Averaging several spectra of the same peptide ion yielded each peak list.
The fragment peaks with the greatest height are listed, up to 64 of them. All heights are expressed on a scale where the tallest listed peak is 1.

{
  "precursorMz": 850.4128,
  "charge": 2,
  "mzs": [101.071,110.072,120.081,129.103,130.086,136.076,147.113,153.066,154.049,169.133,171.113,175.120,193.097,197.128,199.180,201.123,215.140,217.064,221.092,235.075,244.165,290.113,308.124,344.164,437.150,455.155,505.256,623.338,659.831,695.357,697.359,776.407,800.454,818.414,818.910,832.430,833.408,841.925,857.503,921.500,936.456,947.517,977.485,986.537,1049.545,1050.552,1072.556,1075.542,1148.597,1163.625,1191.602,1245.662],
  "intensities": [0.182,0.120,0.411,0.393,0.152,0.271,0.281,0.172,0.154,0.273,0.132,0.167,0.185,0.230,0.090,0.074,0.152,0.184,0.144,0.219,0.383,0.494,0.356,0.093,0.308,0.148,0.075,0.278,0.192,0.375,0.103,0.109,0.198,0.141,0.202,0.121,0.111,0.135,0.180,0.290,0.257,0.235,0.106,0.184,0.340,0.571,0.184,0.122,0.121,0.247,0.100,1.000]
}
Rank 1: GYSM[Oxidation]PVLC[Carbamidomethyl]NLFGTPK
Certainty: firm
Mods: oxidation on M4 and carbamidomethylation on C8
Matched intensity: 59%
Protein match: 3-octaprenyl-4-hydroxybenzoate carboxy-lyase (ubiD, P0AAB4)
Organism: Escherichia coli
Annotation:
y1	147.113
y2	244.165
y8	936.456
y9	1049.545
y10	1148.597
y11	1245.662
y11++	623.338
b2	221.092
b3	308.124
b4	455.155
y1-H2O	129.103
y1-NH3	130.086
b3-H2O	290.113
b4-H2O	437.150
a2	193.097
prec-CH4SO++	818.414
PV-CO internal	169.133
PV internal	197.128
SM[Oxidation]-H2O internal	217.064
SM[Oxidation] internal	235.075
M[Oxidation]PV internal	344.164
PVLC[Carbamidomethyl]NL internal	697.359
immonium F	120.081
immonium Y	136.076
prec-CH4SO++ 13C	818.910

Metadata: The biological source of the sample is Escherichia coli. These are HCD spectra.